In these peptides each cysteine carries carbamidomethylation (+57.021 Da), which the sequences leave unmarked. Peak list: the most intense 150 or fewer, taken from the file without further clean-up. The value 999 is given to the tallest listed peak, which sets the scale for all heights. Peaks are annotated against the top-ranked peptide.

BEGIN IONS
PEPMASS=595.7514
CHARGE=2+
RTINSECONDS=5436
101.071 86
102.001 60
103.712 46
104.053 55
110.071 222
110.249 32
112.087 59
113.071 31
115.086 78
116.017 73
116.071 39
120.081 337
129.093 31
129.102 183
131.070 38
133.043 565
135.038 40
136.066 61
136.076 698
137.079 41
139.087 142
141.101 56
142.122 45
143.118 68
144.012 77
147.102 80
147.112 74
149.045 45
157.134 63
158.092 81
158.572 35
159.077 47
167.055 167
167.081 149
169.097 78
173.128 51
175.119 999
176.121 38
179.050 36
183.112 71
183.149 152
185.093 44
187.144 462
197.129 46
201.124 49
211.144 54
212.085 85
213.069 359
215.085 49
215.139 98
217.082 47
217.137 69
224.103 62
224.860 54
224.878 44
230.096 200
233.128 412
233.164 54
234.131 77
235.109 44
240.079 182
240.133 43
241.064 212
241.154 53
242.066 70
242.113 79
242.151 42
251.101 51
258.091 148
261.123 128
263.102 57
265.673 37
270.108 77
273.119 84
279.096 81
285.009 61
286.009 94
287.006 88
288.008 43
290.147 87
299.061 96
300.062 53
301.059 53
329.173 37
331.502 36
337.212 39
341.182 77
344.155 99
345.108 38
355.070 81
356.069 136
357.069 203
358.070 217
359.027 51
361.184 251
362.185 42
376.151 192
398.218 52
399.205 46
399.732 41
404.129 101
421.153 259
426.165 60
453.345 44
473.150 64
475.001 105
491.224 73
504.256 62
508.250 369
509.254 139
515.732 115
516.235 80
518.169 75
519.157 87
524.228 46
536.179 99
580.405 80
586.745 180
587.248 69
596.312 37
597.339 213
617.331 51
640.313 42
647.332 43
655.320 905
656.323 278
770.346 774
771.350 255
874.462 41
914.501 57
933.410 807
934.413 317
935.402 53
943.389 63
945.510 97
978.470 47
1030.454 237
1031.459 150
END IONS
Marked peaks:
- 175.119: y1 +R
- 290.147: y2 +D
- 361.184: y3 +A
- 508.250: y4 +F
- 655.320: y5 +F
- 770.346: y6 +D
- 933.410: y7 +Y
- 1030.454: y8 +P
- 515.732: y8++
- 258.091: b2 +CP
- 421.153: b3 +Y
- 536.179: b4 +D
- 158.092: y1-NH3
- 273.119: y2-NH3
- 344.155: y3-NH3
- 491.224: y4-NH3
- 240.079: b2-H2O
- 518.169: b4-H2O
- 133.043: a1
- 230.096: a2
- 586.745: precursor-H2O++
- 233.128: int PY-CO
- 235.109: int DF-CO
- 251.101: int YD-CO
- 261.123: int PY
- 263.102: int DF
- 279.096: int YD
- 376.151: int PYD
- 426.165: int YDF
- 112.087: imm. R-NH3
- 120.081: imm. F
- 136.076: imm. Y
- 137.079: imm. Y isotope
- 176.121: y1 isotope
- 234.131: int PY-CO isotope
- 362.185: y3 isotope
- 509.254: y4 isotope
- 516.235: y8++ isotope
- 587.248: precursor-H2O++ isotope
- 656.323: y5 isotope
- 771.350: y6 isotope
- 934.413: y7 isotope
- 1031.459: y8 isotope
Possible identities: {"CPYDFFADR": "99%"}
Calculated monoisotopic mass: 1189.4862 Da; Precursor mass error: +1.7 ppm; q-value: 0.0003; Neutral mass: 1189.488 Da

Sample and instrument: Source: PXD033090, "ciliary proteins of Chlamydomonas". Organism: Chlamydomonas reinhardtii. The proteins had been digested by trypsin. Note that the data were acquired on Q Exactive HF with HCD fragmentation.